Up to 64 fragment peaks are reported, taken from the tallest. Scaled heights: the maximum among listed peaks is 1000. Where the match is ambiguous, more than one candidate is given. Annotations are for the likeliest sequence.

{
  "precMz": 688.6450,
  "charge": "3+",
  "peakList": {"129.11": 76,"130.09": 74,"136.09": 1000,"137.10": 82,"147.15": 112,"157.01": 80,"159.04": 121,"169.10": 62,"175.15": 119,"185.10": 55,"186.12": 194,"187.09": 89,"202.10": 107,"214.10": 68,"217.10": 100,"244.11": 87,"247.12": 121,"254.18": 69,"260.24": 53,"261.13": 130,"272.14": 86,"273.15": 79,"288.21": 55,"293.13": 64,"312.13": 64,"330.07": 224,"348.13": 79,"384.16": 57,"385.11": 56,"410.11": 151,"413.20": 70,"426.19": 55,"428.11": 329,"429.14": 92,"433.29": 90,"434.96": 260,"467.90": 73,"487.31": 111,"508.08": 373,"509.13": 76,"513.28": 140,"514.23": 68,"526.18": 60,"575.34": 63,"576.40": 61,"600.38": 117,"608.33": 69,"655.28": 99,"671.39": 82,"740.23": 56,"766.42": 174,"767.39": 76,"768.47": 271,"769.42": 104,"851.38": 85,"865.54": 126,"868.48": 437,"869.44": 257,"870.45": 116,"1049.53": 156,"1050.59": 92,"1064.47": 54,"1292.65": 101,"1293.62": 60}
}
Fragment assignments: y1 +R at 175.15; y4 +PLQ at 513.28; y5 +S at 600.38; y6 +A at 671.39; y7 +P at 768.47; y8 +P at 865.54; y8++ at 433.29; b2 +NS at 202.10; b3 +A at 273.15; b4 +G at 330.07; b7 +GTS at 575.34; y9-H3PO4++ at 467.90; y10-H3PO4 at 1049.53; y12-H3PO4 at 1292.65; b2-NH3 at 185.10; b4-H2O at 312.13; b11-H2O++ at 508.08; imm(W) at 159.04; y7 iso1 at 769.42; y10-H3PO4 iso1 at 1050.59; y12-H3PO4 iso1 at 1293.62
Suggested sequence: NSAGGTSVGWDS[Phospho]PPASPLQR (prob. 0.95)
Mods: phosphorylation on S12 | Monoisotopic mass: 2062.9109 Da | Intensity explained: 32% | Protein match: Alpha-1-syntrophin (Snta1, Q61234) | Protein positions: 172-191 | Protein's organism: Mus musculus | Neutral mass: 2062.913 Da | Order not fixed by the main ion series: N1-S2, G5-S7, V8-S12, P17-Q19

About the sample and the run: The sample was sourced from Mus musculus. Which instrument? Orbitrap Fusion Lumos. Low-resolution MS/MS; allow 0.5 m/z on fragment masses.